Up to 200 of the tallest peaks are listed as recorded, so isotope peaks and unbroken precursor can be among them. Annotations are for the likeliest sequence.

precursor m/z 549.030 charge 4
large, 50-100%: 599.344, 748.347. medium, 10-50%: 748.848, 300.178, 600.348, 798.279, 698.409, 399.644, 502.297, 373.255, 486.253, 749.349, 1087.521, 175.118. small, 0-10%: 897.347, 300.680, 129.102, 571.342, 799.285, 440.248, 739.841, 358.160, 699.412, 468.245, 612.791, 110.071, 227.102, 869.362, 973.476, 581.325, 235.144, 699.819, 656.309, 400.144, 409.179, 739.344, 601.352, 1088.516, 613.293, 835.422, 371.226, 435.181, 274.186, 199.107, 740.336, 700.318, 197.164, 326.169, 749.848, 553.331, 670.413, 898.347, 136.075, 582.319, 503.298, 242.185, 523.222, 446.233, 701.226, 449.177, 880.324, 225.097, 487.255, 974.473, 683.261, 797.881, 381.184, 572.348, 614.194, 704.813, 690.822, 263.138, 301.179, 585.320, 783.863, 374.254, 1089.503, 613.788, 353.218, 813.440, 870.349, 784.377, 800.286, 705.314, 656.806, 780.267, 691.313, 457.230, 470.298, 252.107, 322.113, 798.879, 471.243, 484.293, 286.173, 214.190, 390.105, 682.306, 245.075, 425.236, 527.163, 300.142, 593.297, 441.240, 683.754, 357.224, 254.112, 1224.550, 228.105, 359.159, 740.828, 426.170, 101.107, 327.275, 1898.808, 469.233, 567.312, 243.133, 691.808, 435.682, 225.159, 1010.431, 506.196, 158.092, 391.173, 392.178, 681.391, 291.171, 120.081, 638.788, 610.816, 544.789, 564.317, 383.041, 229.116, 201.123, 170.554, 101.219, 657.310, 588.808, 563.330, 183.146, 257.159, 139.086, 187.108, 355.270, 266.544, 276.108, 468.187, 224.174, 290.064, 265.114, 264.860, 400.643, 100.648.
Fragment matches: 175.118 (y1 +R), 274.186 (y2 +V), 373.255 (y3 +V), 502.297 (y4 +E), 813.440 (y7 +DVP), 973.476 (y8 +C[+57.0215]), 1087.521 (y9 +N), 612.791 (y10++ +H), 656.309 (y11++ +S), 699.819 (y12++ +S), 242.185 (b2 +KL), 371.226 (b3 +E), 486.253 (b4 +D), 599.344 (b5 +I), 300.178 (b5++), 698.409 (b6 +V), 610.816 (b11++), 690.822 (b12++ +C[+57.0215]), 748.347 (b13++ +D), 797.881 (b14++ +V), 158.092 (y1-NH3), 257.159 (y2-NH3), 484.293 (y4-H2O), 691.313 (y12-NH3++), 224.174 (b2-H2O), 225.159 (b2-NH3), 353.218 (b3-H2O), 468.245 (b4-H2O), 469.233 (b4-NH3), 581.325 (b5-H2O), 582.319 (b5-NH3), 291.171 (b5-H2O++), 681.391 (b6-NH3), 544.789 (b10-H2O++), 682.306 (b12-NH3++), 739.344 (b13-H2O++), 739.841 (b13-NH3++), 101.107 (a1), 214.190 (a2), 571.342 (a5), 670.413 (a6), 199.107 (int. PE-CO), 201.123 (int. DI-CO), 225.097 (int. SH), 227.102 (int. PE), 229.116 (int. DI), 243.133 (int. LE), 245.075 (int. ED), 252.107 (int. HN), 326.169 (int. VPE), 358.160 (int. LED), 390.105 (int. NC[+57.0215]D), 409.179 (int. PSSH), 425.236 (int. DIVP), 426.170 (int. SSHN), 457.230 (int. EDIV), 471.243 (int. LEDI), 523.222 (int. PSSHN), 527.163 (int. HNC[+57.0215]D), 110.071 (Imm-H), 228.105 (int. PE isotope), 300.680 (b5++ isotope), 301.179 (b5++ 2nd isotope), 487.255 (b4 isotope), 503.298 (y4 isotope), 572.348 (a5 isotope), 600.348 (b5 isotope), 601.352 (b5 2nd isotope), 613.293 (y10++ isotope), 656.806 (y11++ isotope), 657.310 (y11++ 2nd isotope), 699.412 (b6 isotope), 700.318 (y12++ isotope), 748.848 (b13++ isotope), 749.349 (b13++ 2nd isotope), 749.848 (b13++ 3rd isotope), 974.473 (y8 isotope), 1088.516 (y9 isotope)
Candidate sequences:
1. KLEDIVPSSHNC[+57.0215]DVPEVVR - 99%
Elemental formula: C93H153N27O32S
Calculated monoisotopic mass: 2192.0896 Da
Intensity explained: 74%
Bond coverage: 17 of 18
Residues the ladder does not order: K1-L2

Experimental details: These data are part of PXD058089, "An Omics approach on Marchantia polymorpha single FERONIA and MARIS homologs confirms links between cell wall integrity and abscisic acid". Derived from Marchantia polymorpha. Recorded for this sample: run type: fraction series; material: thallus with rhizoids; pooled conditions: Tak-1, Tak-2, Mpfer-1, Mpmri-1; extract: strong cation exchange fractionation; fraction: SCX fraction 8. Enzyme: trypsin. Instrument and fragmentation method: Q Exactive Plus, HCD.